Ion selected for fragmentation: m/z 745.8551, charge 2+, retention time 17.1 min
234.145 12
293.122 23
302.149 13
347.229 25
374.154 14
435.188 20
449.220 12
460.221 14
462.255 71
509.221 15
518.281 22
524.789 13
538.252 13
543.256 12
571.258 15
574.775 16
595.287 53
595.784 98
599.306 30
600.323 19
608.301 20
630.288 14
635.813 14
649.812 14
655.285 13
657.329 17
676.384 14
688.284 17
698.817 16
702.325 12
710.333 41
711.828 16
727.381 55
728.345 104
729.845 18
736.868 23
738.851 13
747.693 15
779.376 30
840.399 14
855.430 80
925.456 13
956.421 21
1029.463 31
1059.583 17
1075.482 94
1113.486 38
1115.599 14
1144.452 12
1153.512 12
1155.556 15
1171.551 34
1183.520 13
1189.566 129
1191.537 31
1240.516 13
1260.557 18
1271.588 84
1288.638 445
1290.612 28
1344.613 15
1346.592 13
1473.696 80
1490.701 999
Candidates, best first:
1. AMVNGYQQHDLSK: 0.99
Modifications: none
Formula: C63H99N19O21S
Mass error: -1.8 ppm
Intensity explained: 66%
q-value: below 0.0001
Observed mass: 1489.696 Da
Residues the ladder does not order: G5-Y6
Interpreted peaks:
234.145 12 y2
293.122 23 ?
302.149 13 b3
347.229 25 y3
374.154 14 ?
435.188 20 ?
449.220 12 ?
460.221 14 ?
462.255 71 y4
509.221 15 ?
518.281 22 ?
524.789 13 ?
538.252 13 y9(2+)
543.256 12 ?
571.258 15 ?
574.775 16 ?
595.287 53 y10(2+)
595.784 98 ?
599.306 30 y5
600.323 19 ?
608.301 20 ?
630.288 14 ?
635.813 14 y11-18(2+)
649.812 14 ?
655.285 13 ?
657.329 17 ?
676.384 14 ?
688.284 17 ?
698.817 16 ?
702.325 12 ?
710.333 41 y12(2+)
711.828 16 ?
727.381 55 y6
728.345 104 ?
729.845 18 ?
736.868 23 ?
738.851 13 ?
747.693 15 ?
779.376 30 ?
840.399 14 ?
855.430 80 y7
925.456 13 ?
956.421 21 ?
1029.463 31 b9
1059.583 17 ?
1075.482 94 ?
1113.486 38 ?
1115.599 14 ?
1144.452 12 ?
1153.512 12 ?
1155.556 15 ?
1171.551 34 y10-18
1183.520 13 ?
1189.566 129 y10
1191.537 31 ?
1240.516 13 ?
1260.557 18 ?
1271.588 84 y11-17
1288.638 445 y11
1290.612 28 ?
1344.613 15 b12
1346.592 13 ?
1473.696 80 ?
1490.701 999 parent

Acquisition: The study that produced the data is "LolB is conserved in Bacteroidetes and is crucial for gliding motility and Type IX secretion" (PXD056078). Biological source: Flavobacterium johnsoniae. The peptides result from digestion with trypsin. MS/MS acquired on timsTOF Pro.